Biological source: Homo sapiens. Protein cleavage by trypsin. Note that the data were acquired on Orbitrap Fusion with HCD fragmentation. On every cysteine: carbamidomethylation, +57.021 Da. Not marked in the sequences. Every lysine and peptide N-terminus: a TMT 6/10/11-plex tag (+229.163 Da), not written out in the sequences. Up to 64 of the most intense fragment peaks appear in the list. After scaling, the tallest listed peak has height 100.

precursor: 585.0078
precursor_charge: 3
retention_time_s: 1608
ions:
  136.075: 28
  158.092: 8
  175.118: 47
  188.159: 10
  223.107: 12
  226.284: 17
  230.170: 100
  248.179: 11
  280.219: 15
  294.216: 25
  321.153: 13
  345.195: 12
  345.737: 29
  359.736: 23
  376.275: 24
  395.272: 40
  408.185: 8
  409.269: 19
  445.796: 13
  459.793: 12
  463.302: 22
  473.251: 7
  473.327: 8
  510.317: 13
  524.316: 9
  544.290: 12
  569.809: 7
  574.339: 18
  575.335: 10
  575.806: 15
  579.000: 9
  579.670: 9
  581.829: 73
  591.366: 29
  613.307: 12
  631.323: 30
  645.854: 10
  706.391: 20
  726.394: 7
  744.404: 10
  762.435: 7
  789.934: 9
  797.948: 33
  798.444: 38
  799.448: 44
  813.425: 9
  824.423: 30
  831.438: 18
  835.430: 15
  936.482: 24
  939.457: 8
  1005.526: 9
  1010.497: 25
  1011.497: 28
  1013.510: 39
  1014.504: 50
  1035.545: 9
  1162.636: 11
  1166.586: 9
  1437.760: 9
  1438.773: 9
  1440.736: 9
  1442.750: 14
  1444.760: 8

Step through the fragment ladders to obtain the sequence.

The precursor, m/z 585.0078 with charge state 3+, has neutral mass 1752.002 Da.

y ladder (C-terminus first), start = water + proton (19.018):
y1 376.275: +357.257 = K(+229.16)
y2 463.302: +87.027 = S
y3 591.366: +128.064 = Q
y4 706.391: +115.025 = D
y5 835.430: +129.039 = E
y6 936.482: +101.052 = T
y7 1035.545: +99.063 = V
y8 1166.586: +131.041 = M
Between the last y ion and the whole peptide (MH+): 586.42 = K(+229.16) with the terminal +229.16

The matching sequence is KMVTEDQSK, which has a calculated mass of 1752.006 Da.

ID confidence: 99%
Peaks accounted for: 230.170: intact tag | 294.216: b1++ | 359.736: b2++ | 376.275: y1 | 409.269: b3++ | 459.793: b4++ | 463.302: y2 | 524.316: b5++ | 574.339: y3-NH3 | 579.000: p-H2O+++ | 581.829: b6++ | 591.366: y3 | 645.854: b7++ | 706.391: y4 | 835.430: y5 | 936.482: y6 | 1035.545: y7 | 1162.636: b6 | 1166.586: y8